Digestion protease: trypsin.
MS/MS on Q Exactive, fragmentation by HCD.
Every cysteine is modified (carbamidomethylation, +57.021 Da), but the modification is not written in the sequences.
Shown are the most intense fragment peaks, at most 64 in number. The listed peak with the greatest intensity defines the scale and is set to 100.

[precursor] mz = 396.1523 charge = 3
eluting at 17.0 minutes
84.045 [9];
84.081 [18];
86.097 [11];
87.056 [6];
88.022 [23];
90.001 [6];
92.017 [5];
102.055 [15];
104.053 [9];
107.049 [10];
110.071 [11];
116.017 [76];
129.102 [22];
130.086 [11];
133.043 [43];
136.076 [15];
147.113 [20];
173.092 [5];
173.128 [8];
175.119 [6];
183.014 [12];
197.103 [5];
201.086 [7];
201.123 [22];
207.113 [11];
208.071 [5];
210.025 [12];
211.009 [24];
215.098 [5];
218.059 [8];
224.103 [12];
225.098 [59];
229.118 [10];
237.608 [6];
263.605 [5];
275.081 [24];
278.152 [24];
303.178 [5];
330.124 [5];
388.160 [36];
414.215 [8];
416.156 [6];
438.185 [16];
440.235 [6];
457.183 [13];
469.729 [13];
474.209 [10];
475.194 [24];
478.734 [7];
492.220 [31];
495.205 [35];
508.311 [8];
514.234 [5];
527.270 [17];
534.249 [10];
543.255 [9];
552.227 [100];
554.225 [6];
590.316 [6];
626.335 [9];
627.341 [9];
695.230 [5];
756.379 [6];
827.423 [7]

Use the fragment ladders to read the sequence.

With m/z 396.1523 and charge 3+, the precursor has a neutral mass of 1185.435 Da.

Series: y; read from: C-terminus; start: water plus a proton (19.018):
y1 147.113: +128.095 = K
y2 278.152: +131.039 = M
y3 438.185: +160.033 = C(+57.02)
y4 495.205: +57.020 = G
y5 552.227: +57.022 = G
Step from the last y ion to MH+: 634.22 = an unassigned stretch

b ions: N-terminus first, starting mass one proton (1.007):
b2 225.098: +224.091 = maybe H + S; order not shown
b3 388.160: +163.062 = Y
b4 475.194: +87.034 = S

Across the two ladders, b 475.194 to the complement of y 552.227: 160.03 = C(+57.02)

That gives <gap 224.091>YSCGGCMK; these steps do not settle the rest.

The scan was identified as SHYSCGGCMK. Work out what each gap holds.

224.091: SH, 224.091 by calculation
Its calculated mass is 1185.437 Da, and the precursor gives 1185.435.

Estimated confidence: confident, 99%
Labelled peaks: y1 +K = 147.113, y2 +M = 278.152, y3 +C = 438.185, y4 +G = 495.205, y5 +G = 552.227, b2 +SH = 225.098, b3 +Y = 388.160, b4 +S = 475.194, y1-18 = 129.102, y1-17 = 130.086, y6-17 = 695.230, b4-18 = 457.183, a2 = 197.103, internal CGG = 275.081, immonium K-17 = 84.081, immonium M = 104.053, immonium H = 110.071, immonium C(cam) = 133.043, immonium Y = 136.076